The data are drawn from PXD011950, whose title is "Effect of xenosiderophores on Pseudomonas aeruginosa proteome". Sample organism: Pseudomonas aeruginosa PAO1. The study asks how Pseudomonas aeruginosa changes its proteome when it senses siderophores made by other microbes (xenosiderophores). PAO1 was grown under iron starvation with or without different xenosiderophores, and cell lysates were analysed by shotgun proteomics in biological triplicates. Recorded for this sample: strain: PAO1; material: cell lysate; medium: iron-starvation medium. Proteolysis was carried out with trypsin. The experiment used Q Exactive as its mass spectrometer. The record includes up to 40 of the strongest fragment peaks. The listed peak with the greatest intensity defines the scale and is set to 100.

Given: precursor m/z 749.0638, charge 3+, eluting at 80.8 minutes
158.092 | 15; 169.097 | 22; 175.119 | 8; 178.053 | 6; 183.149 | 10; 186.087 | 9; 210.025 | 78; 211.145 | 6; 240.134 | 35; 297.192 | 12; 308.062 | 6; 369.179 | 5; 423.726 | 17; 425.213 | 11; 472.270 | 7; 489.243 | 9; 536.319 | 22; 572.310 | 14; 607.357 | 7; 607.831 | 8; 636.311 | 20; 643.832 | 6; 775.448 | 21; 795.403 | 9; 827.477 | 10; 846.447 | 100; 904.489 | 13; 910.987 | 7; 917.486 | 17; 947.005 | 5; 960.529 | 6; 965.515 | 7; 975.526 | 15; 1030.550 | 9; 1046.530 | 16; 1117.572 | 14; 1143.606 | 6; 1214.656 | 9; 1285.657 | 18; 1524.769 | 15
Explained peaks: 158.092 a2 | 169.097 internal AP | 175.119 y1 | 183.149 internal PI-CO | 186.087 b2 | 211.145 internal PI | 240.134 internal APA | 297.192 internal PAK | 369.179 internal PAAE | 423.726 y8^2 | 425.213 b5 | 489.243 y5 | 536.319 internal PAAPAK | 636.311 y6 | 846.447 y8 | 910.987 y19^2 | 917.486 y9 | 960.529 b11 | 1030.550 y22^2 | 1046.530 y10 | 1117.572 y11 | 1285.657 y13 | 1524.769 y16
Peptide call: NAPAAPAKPAAPAAEAPIFAAGDR [90%]
Chemical formula: C100H157N29O30
Error: +2.0 ppm
Bonds covered: 11 of 23
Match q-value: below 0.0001
Source protein: Dihydrolipoyllysine-residue succinyltransferase component of 2-oxoglutarate dehydrogenase complex (sucB, Q9I3D2)
Organism: Pseudomonas aeruginosa
Neutral mass: 2244.170 Da
Residues whose order the peaks leave open: N1-A2, P3-A5, P6-K8, P9-A11, P12-A13, P17-I18, A20-D23